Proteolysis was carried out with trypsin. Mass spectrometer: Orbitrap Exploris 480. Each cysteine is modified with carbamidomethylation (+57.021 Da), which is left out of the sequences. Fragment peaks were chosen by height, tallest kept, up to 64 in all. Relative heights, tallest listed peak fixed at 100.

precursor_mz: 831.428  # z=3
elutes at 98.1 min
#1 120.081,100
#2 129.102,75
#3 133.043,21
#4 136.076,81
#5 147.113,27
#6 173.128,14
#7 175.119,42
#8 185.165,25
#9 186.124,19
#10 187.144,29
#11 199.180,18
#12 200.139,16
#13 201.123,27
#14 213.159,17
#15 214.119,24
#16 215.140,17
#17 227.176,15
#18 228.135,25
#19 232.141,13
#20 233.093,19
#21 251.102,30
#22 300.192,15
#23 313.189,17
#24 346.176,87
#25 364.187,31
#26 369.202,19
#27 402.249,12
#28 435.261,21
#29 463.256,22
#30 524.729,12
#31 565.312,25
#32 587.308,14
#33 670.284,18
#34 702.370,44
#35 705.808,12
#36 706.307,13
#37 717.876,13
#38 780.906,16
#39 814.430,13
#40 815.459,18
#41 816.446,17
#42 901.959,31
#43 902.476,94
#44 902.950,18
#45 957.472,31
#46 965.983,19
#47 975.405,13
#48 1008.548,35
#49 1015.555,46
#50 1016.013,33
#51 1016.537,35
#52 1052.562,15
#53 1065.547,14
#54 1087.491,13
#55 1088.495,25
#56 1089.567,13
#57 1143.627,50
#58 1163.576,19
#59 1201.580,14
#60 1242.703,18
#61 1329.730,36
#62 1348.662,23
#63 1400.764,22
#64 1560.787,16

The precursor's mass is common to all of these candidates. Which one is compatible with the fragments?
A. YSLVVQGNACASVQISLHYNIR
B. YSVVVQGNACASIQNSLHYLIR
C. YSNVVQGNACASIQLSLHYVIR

Answer: A
Matched fragment ions of the b and y series: 18 for A, 4 for B and 2 for C.

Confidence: near certain, 99%
Explained peaks: y1 (175.119), y3 (402.249), y4 (565.312), y5 (702.370), y6 (815.459), y7 (902.476), y8 (1015.555), y9 (1143.627), y10 (1242.703), y11 (1329.730), y12 (1400.764), y13 (1560.787), y13^2+ (780.906), y16^2+ (901.959), y17^2+ (965.983), b2 (251.102), b3 (364.187), b4 (463.256), y17-NH3^2+ (957.472), b2-H2O (233.093), b3-H2O (346.176), a4 (435.261), int(SL-CO) (173.128), int(LV-CO) (185.165), int(VQ-CO) (200.139), int(SL) (201.123), int(LV) (213.159), int(VQ) (228.135), int(SLV) (300.192), immonium C(cam) (133.043), immonium Y (136.076)